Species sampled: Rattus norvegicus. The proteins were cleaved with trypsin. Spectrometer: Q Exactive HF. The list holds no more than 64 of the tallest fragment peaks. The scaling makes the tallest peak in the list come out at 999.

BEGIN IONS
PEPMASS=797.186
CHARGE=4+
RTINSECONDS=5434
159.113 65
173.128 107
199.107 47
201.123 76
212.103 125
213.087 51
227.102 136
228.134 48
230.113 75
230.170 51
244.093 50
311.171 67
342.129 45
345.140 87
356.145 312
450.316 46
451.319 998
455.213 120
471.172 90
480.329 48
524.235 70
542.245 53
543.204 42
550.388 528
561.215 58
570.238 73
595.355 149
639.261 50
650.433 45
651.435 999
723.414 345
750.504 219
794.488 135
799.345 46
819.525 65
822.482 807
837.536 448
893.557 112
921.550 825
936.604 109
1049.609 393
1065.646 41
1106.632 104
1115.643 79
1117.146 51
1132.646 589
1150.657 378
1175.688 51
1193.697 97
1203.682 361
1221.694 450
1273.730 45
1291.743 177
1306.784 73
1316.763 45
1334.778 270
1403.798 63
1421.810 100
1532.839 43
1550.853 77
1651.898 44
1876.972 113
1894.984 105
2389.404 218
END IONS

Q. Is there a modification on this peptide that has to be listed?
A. Yes. On the peptide: a TMTpro tag on K26.

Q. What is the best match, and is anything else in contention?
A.
1. RPLIDQVVQTALSETQDPEEVSVTVK(tmtpro) (very high, 99%)

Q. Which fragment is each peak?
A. 651.435 y3; 451.319 y1; 921.550 b8; 822.482 b7; 1132.646 b10-18; 550.388 y2; 1221.694 b11; 837.536 y5; 1049.609 b9; 1150.657 b10; 1203.682 b11-18; 723.414 b6; 356.145 internal PEE; 1334.778 b12; 750.504 y4; 1291.743 y9; 595.355 b5; 227.102 internal PE; 794.488 a7; 212.103 internal QT-18; 455.213 internal PEEV; 1876.972 b17-18; 893.557 a8; 936.604 y6; 173.128 internal LS-28; 1894.984 b17; 1421.810 b13; 1193.697 a11; 471.172 internal DPEE; 345.140 internal TQD; 1550.853 b14; 201.123 internal LS; 230.113 internal QT; 1306.784 a12; 819.525 y5-18; 1403.798 b13-18; 542.245 internal PEEVS; 213.087 internal DP; 244.093 internal DQ; 480.329 b4; 228.134 internal QV; 199.107 internal PE-28; 1273.730 y9-18; 342.129 internal DPE; 1316.763 b12-18; 1651.898 b15; 1532.839 b14-18; 1065.646 y7

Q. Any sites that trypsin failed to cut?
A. The peptide contains none.

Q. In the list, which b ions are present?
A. b4, b5, b6, b7, b8, b9, b10, b11, b12, b13, b14, b15 and b17.

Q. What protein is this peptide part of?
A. Clathrin heavy chain 1 (Cltc, P11442), residues 968 to 993.